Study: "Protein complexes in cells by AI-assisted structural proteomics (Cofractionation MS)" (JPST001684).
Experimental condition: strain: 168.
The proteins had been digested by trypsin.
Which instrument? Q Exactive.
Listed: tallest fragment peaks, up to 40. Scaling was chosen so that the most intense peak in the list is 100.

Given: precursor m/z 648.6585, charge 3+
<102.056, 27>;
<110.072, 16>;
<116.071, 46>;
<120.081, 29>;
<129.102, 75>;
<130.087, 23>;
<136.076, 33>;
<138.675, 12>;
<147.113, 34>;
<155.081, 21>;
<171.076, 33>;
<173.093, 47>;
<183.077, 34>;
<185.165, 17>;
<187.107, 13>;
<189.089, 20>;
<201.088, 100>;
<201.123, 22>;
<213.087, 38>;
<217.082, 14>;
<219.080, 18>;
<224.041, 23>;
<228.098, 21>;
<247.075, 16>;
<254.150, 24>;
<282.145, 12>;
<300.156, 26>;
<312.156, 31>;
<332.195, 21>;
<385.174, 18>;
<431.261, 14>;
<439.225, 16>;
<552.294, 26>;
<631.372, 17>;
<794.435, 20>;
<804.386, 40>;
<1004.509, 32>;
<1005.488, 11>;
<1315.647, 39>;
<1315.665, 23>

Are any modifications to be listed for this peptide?
No modification to report.

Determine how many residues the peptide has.
17 residues in total.

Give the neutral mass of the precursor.
That works out to 1942.954 Da: (m/z − 1.00728) × 3.

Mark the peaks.
| m/z | ion |
|---|---|
| 147.113 | y1 |
| 439.225 | y3 |
| 552.294 | y4 |
| 804.386 | y6 |
| 1004.509 | y8 |
| 1315.647 | y11 |
| 201.088 | b2 |
| 300.156 | b3 |
| 129.102 | y1-H2O |
| 130.087 | y1-NH3 |
| 183.077 | b2-H2O |
| 282.145 | b3-H2O |
| 102.056 | a1 |
| 173.093 | a2 |
| 189.089 | int(SE-CO) |
| 201.123 | int(LS) |
| 213.087 | int(PD) |
| 217.082 | int(SE) |
| 312.156 | int(PDV) |
| 110.072 | H immonium |
| 136.076 | Y immonium |

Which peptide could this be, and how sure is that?
EAVLSEPDVTVHDLYEK, probability 99%

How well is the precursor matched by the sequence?
We calculate m/z 648.6581, so the error is +0.7 ppm.